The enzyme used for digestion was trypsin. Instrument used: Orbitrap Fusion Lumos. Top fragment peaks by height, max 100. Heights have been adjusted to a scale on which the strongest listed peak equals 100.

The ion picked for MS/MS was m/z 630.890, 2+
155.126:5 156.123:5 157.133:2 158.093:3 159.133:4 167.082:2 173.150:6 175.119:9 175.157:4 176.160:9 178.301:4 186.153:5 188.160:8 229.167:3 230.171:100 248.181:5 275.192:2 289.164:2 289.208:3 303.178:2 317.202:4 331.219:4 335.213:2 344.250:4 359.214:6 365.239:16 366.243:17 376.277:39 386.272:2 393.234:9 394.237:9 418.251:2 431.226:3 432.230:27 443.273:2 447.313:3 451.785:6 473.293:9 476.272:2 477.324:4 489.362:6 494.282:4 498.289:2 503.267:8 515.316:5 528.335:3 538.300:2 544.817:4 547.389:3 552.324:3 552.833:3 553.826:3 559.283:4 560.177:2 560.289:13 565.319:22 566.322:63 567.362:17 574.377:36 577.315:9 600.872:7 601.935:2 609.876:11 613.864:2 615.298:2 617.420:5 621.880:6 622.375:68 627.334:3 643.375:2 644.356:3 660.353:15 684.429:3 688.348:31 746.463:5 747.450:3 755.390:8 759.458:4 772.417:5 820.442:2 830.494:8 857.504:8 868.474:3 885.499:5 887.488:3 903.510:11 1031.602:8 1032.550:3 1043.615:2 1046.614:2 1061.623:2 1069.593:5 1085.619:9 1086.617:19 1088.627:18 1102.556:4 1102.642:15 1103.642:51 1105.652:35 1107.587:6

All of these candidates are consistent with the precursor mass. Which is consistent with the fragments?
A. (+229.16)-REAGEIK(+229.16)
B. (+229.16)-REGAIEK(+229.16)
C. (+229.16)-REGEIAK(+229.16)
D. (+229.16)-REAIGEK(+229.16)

A fits best.

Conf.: probable
Interpreted peaks:
cleaved tag 230.171
y1 376.277
b1 386.272
y2 489.362
b2-NH3 498.289
b2 515.316
precursor-H2O 2+ 621.880
precursor-NH3 2+ 622.375
b4 643.375
y5 746.463
b5-NH3 755.390
b5 772.417
a6 857.504
b6-NH3 868.474
b6 885.499
Probably mixed in: (+229.16)-SDAGQPTK(+229.16), 2+, precursor 631.36. Ions: b2 432.230, y2 477.324, b3 503.267, b4 560.289, y3 574.377, b5 688.348, y5 759.458, y6 830.494